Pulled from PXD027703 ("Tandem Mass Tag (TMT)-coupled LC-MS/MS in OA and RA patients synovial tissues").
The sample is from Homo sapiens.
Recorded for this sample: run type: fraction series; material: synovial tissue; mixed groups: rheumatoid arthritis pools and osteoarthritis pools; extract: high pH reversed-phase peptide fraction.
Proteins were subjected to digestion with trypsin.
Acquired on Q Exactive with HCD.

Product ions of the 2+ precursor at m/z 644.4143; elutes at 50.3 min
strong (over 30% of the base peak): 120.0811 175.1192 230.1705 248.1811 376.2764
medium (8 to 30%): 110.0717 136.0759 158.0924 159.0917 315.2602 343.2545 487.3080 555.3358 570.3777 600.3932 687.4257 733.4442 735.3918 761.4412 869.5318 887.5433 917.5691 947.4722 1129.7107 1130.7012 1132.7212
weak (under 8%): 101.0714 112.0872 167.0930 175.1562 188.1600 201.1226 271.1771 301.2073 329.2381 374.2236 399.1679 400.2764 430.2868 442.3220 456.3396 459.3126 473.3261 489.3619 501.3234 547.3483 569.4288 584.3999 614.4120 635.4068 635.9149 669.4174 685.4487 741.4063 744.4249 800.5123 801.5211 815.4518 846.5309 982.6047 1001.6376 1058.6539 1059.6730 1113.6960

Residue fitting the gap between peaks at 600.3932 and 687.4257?
The spacing comes out at 87.0325. That corresponds to serine (S), residue mass 87.0320.

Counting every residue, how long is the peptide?
The peptide has 10 residues.

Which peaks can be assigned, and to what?
* 175.1192 = y1
* 301.2073 = y5(2+)
* 801.5211 = y7
* 1001.6376 = y9
* 501.3234 = y9(2+)
* 374.2236 = b2
* 487.3080 = b3
* 600.3932 = b4
* 687.4257 = b5
* 800.5123 = b6
* 887.5433 = b7
* 158.0924 = y1-NH3
* 271.1771 = y2-NH3
* 669.4174 = b5-H2O
* 869.5318 = b7-H2O
* 982.6047 = b8-H2O
* 459.3126 = a3
* 635.4068 = precursor-H2O(2+)
* 112.0872 = imm(R-NH3)
* 230.1705 = intact tag

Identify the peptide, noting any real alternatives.
[TMT6plex]-GSILSLSLLR (confidence 99%)

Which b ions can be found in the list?
b2, b3, b4, b5, b6 and b7.

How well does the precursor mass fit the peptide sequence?
The mass error is +1.2 ppm, as the calculated m/z is 644.4135.